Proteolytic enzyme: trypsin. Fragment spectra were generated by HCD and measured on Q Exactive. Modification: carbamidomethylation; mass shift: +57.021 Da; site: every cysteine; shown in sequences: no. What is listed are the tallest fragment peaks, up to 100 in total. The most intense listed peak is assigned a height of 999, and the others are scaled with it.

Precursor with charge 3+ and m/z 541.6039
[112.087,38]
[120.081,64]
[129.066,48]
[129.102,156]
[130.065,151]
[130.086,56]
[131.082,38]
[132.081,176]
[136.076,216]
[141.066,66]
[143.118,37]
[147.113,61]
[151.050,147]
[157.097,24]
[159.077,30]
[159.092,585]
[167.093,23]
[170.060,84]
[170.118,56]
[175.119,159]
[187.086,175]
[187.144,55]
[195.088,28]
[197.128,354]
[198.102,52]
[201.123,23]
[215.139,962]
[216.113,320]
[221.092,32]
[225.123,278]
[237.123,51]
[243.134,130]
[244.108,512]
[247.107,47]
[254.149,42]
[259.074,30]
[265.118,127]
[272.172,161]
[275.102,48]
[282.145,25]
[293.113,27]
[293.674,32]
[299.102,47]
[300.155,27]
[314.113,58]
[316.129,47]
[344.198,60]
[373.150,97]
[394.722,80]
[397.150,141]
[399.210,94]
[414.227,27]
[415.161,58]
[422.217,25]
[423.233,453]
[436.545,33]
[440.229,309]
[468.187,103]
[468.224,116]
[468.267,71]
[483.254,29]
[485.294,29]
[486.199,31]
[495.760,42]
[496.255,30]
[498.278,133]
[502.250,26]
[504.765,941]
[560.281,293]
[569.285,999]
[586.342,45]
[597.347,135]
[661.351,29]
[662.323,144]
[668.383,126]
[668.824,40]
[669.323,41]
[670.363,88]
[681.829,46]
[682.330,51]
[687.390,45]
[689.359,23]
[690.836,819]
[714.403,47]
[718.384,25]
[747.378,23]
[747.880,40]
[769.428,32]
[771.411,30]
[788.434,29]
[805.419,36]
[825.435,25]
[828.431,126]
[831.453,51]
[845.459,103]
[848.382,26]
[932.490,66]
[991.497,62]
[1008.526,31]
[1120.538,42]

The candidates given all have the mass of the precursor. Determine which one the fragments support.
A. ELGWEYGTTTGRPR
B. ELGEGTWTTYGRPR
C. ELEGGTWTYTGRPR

ELGWEYGTTTGRPR, labeled A.

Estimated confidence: 99%
Marked peaks: 569.285 [y10^2], 215.139 [a2], 504.765 [y9^2], 690.836 [y12^2], 159.092 [imm. W], 244.108 [int. GW], 423.233 [y8^2], 216.113 [int. GW-CO], 560.281 [y10-H2O^2], 225.123 [b2-H2O], 136.076 [imm. Y], 272.172 [y2], 175.119 [y1], 662.323 [y11^2], 243.134 [b2], 265.118 [int. EY-CO], 828.431 [y8-NH3], 468.224 [b4-H2O], 845.459 [y8], 373.150 [int. GWE], 670.363 [y6-NH3], 394.722 [y7^2], 468.267 [y4-NH3], 141.066 [int. GT-H2O], 991.497 [y9-NH3], 344.198 [y6^2], 682.330 [y12-H2O^2 isotope], 275.102 [int. EY-H2O], 316.129 [int. WE], 681.829 [y12-H2O^2], 687.390 [y6], 586.342 [y5], 495.760 [y9-H2O^2], 1120.538 [y10-NH3], 747.880 [y13^2 isotope], 131.082 [int. GT-CO], 112.087 [imm. R-NH3], 221.092 [int. YG], 293.674 [y5^2], 1008.526 [y9], 496.255 [y9-NH3^2], 771.411 [y7-NH3], 159.077 [int. GT], 788.434 [y7], 485.294 [y4], 414.227 [y8-H2O^2], 293.113 [int. EY], 300.155 [b3], 282.145 [b3-H2O], 747.378 [y13^2]